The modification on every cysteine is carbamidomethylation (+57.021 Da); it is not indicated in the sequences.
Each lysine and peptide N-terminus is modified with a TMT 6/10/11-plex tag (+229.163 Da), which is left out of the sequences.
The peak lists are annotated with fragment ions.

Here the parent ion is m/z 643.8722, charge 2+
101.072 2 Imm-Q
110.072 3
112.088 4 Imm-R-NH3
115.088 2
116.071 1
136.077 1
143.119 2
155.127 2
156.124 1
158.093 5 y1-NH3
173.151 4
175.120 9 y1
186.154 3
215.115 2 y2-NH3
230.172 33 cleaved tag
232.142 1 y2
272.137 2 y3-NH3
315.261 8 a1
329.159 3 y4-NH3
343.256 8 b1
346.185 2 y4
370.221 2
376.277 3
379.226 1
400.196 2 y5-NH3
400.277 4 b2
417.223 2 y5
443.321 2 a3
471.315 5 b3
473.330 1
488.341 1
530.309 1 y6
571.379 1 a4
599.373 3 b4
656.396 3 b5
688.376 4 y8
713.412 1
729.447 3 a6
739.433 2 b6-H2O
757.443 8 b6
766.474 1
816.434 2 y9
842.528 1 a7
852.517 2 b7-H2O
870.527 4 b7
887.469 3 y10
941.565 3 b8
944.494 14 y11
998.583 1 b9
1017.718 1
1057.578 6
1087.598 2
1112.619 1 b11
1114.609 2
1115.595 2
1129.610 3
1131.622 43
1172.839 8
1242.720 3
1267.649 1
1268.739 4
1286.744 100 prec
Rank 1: LGAQGTIAGGGR
Confidence in the match: firm, 99%
Modified residues: only the fixed ones | Chemical formula: C51[13C]4H96N17[15N]O17 | Calculated monoisotopic mass: 1285.7305 Da | Cleavages seen: 11 of 11 | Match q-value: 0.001 | From protein: Histidine--tRNA ligase (hisS, Q0K963) | Protein's organism: Cupriavidus necator | Measured neutral mass: 1285.730 Da | Order not fixed by the main ion series: none

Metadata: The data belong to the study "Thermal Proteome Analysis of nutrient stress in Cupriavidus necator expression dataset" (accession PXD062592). The biological source of the sample is Cupriavidus necator H16. Enzyme: trypsin. Acquired on Q Exactive. Multiply charged fragments may be listed at their singly charged m/z, since the data were charge-deconvoluted.